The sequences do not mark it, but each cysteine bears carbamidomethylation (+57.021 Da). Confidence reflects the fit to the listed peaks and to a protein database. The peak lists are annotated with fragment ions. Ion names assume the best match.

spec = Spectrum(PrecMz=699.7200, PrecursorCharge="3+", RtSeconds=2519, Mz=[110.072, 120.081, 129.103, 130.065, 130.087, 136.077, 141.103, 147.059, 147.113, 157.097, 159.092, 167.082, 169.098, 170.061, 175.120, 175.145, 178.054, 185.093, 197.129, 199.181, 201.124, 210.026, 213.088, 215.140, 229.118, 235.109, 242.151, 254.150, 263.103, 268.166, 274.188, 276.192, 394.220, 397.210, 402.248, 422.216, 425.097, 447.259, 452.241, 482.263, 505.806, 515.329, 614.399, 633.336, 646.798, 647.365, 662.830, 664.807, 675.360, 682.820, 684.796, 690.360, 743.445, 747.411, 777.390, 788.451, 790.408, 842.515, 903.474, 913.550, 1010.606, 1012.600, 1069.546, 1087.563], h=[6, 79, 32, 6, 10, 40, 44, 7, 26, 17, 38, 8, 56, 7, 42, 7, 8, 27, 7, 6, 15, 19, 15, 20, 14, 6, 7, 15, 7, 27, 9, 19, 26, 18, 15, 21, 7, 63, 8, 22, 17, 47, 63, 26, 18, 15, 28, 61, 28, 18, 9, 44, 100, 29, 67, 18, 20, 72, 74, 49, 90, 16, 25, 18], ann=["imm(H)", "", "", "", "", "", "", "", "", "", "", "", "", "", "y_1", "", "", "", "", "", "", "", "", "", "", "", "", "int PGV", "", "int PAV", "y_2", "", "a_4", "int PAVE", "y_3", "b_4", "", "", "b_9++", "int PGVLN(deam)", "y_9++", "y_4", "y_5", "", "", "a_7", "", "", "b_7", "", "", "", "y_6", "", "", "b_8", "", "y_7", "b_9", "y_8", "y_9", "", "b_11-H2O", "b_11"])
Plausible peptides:
1. IGNHPGVLN(deam)PSPAVEVLQVR | near certain, 99%
Monoisotopic mass: 2096.1378 Da | Precursor error: +0.2 ppm | Bonds covered: 13 of 19 | Source protein: Nuclear pore membrane glycoprotein 210-like (NUP210L, Q5VU65) | Taxon: Homo sapiens | Observed mass: 2096.138 Da

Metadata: The material is from Homo sapiens. Conditions of this sample: material: ejaculated spermatozoa. Enzymatic digestion was performed using trypsin. MS2 fragmentation method: HCD.